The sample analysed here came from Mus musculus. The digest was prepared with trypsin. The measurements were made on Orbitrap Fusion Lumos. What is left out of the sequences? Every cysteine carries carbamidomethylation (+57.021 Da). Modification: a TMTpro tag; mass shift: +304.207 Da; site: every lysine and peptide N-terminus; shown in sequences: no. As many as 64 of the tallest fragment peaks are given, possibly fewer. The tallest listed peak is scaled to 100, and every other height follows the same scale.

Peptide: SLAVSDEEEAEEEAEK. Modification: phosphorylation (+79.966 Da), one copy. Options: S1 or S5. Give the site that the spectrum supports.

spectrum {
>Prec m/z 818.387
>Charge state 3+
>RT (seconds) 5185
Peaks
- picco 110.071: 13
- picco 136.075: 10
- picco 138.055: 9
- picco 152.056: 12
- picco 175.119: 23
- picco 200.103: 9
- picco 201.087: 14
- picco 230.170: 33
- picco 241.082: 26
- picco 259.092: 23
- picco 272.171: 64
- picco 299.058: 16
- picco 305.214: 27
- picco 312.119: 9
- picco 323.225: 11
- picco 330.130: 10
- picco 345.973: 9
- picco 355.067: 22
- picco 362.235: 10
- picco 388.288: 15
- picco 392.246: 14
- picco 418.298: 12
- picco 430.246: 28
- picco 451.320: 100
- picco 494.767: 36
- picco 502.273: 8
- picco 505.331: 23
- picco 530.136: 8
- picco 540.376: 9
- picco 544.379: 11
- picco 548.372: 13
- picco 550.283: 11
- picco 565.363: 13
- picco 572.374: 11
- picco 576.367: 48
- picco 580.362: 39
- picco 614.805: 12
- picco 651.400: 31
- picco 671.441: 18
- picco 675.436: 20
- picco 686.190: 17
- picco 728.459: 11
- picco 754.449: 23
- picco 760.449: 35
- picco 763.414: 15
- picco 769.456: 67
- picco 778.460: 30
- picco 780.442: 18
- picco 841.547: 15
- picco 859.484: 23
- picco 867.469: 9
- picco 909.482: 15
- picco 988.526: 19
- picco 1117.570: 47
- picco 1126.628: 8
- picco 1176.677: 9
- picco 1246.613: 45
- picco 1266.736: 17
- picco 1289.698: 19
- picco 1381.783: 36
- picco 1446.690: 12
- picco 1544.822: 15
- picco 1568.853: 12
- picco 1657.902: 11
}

The modification sits at S5, so the peptide is SLAVS[+79.9663]DEEEAEEEAEK. Placement on S5 fits b2 at 505.331, b3 at 576.367 and b4 at 675.436; placement on S1 does not.

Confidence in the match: 99%
Assigned peaks:
451.320	y1
580.362	y2
651.400	y3
780.442	y4
909.482	y5
392.246	b1
505.331	b2
576.367	b3
675.436	b4
763.414	y4-NH3
859.484	b6-H3PO4
988.526	b7-H3PO4
1117.570	b8-H3PO4
1246.613	b9-H3PO4
1446.690	b11-H3PO4
548.372	a3
312.119	int. EEA-H2O
330.130	int. EEA
305.214	tag ion